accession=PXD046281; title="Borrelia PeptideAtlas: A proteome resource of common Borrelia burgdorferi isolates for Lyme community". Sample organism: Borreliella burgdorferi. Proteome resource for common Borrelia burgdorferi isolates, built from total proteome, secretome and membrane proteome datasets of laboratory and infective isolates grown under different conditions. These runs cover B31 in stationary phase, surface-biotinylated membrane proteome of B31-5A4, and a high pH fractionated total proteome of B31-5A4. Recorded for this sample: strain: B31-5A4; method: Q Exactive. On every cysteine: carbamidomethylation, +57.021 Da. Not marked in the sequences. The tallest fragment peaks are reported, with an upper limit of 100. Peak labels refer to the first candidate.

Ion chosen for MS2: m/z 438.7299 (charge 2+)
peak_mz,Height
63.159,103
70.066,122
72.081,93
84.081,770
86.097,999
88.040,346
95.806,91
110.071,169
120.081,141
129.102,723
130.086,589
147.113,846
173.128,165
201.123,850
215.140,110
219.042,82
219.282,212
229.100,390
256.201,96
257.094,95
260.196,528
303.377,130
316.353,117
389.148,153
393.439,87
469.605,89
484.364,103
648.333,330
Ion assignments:
* 72.081 = immonium V
* 84.081 = immonium K-NH3
* 86.097 = immonium L/I
* 88.040 = a1
* 129.102 = y1-H2O
* 130.086 = y1-NH3
* 147.113 = y1
* 201.123 = a2
* 260.196 = y2
* 389.148 = b3
* 648.333 = y5
Assignment: N[Deamidated]ICEVLK
Match confidence: high
PTMs: deamidation on N1 | Neutral mass: 875.445 Da